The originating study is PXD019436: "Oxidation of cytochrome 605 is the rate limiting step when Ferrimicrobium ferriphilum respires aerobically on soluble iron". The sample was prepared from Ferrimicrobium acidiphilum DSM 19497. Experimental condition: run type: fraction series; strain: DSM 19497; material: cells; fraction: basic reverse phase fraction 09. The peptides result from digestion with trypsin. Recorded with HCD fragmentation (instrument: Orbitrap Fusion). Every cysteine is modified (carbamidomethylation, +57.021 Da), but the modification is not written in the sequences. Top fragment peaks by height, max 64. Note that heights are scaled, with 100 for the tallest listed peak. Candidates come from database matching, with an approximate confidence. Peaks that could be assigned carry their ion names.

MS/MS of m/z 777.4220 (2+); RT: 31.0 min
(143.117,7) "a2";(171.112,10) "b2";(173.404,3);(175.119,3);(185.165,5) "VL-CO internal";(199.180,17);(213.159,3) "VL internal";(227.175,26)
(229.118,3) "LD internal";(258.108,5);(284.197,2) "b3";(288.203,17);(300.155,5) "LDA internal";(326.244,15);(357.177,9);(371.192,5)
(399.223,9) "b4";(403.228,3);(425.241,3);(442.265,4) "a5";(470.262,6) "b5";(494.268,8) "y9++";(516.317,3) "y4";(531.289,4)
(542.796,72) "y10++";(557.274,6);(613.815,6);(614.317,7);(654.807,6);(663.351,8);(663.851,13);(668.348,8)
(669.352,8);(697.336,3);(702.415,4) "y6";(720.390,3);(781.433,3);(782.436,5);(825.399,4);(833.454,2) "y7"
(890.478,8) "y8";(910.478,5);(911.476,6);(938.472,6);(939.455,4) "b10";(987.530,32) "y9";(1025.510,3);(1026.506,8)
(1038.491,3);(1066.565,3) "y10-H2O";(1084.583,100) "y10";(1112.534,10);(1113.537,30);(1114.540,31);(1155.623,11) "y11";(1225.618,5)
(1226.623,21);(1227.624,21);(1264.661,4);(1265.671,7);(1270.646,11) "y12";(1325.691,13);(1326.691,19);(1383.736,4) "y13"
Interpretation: AVLDAPPGMSVQQIK
Assignment confidence: firm
Alternatives: none in contention
Modified residues: none | Molecular formula: C68H116N18O21S | Precursor mass error: +0.7 ppm | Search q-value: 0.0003 | Specificity: one end was not made by the enzyme | Order not fixed by the main ion series: A1-V2, Q12-K15